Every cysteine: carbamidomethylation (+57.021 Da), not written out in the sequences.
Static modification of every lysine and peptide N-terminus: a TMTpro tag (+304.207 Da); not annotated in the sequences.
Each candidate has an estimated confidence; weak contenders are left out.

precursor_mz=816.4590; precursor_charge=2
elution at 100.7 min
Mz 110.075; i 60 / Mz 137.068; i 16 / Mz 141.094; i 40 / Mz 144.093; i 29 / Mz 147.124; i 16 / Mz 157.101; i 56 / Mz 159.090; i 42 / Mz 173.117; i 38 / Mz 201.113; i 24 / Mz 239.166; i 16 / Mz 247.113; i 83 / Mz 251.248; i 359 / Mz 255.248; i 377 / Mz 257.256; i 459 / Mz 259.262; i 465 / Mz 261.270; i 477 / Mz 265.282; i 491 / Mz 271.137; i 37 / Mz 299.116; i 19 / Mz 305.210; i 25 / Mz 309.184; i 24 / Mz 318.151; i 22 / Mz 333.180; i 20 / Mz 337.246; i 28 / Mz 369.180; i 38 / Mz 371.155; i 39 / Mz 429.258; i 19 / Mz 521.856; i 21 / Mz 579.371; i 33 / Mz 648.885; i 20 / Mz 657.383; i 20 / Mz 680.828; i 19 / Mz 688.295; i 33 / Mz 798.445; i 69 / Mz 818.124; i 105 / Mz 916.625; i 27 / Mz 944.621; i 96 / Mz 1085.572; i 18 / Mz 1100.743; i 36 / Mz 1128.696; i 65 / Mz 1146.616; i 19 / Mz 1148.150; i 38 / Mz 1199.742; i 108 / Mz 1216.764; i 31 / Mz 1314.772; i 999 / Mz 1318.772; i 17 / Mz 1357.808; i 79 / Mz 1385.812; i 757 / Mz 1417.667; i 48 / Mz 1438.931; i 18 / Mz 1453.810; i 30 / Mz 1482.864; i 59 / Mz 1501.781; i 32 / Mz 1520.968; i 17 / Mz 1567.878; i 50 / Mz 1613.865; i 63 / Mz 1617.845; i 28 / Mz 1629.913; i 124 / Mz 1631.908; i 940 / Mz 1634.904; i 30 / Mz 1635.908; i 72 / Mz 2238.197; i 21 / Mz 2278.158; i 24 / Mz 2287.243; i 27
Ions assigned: 247.113 -> y2, 318.151 -> y3, 371.155 -> int PSAD, 648.885 -> b10-H2O++, 688.295 -> y7, 916.625 -> a6, 944.621 -> b6, 1128.696 -> b8, 1199.742 -> b9, 1314.772 -> b10, 1357.808 -> a11, 1385.812 -> b11, 1482.864 -> b12, 1631.908 -> parent
Sequence: RVIISAPSADAPM
Assignment confidence: 0.70
Also possible: RVILSAPSADAPM (prob. 0.25)

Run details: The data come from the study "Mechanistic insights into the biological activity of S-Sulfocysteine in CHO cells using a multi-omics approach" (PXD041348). The biological source of the sample is Cricetulus griseus. Conditions of this sample: run type: fraction series; strain: CHO-K1 GS; material: cells; extract: tryptic peptides, high pH reversed-phase fraction; fraction: fraction 3. Protease for the digest: trypsin. Tandem mass spectra were obtained on timsTOF Pro.